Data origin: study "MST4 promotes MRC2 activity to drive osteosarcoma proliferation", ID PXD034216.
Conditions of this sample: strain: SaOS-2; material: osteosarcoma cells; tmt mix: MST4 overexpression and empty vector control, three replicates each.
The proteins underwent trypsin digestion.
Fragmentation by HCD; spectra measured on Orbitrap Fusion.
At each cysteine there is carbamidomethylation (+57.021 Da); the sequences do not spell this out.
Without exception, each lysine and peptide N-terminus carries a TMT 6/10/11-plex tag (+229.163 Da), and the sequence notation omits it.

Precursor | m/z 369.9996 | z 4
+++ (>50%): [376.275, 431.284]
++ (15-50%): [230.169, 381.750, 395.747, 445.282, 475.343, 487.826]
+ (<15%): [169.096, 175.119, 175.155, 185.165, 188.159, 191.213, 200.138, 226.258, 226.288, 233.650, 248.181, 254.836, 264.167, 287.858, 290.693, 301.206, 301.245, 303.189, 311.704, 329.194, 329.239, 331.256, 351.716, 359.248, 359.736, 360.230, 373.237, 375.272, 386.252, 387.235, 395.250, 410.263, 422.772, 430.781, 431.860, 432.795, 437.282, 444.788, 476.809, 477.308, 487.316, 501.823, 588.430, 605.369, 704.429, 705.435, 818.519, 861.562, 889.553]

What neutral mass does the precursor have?
First m/z − 1.00728, then × 4: 1475.969 Da.

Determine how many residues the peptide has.
It contains 9 residues.

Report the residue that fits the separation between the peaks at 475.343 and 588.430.
A gap of 113.087 fits leucine or isoleucine (L/I), residue mass 113.084.

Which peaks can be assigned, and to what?
169.096 PA internal, 230.169 cleaved tag, 233.650 b2++, 264.167 b5+++, 301.245 a1, 303.189 b3-NH3++, 311.704 b3++, 329.239 b1, 351.716 b4-NH3++, 359.248 y1-NH3, 360.230 b4++, 376.275 y1, 387.235 b5-NH3++, 395.747 b5++, 445.282 b6++, 475.343 y2, 501.823 b7++, 588.430 y3, 605.369 b3-NH3, 861.562 a6, 889.553 b6

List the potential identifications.
VHRPAVLVK
Probability correct: 99%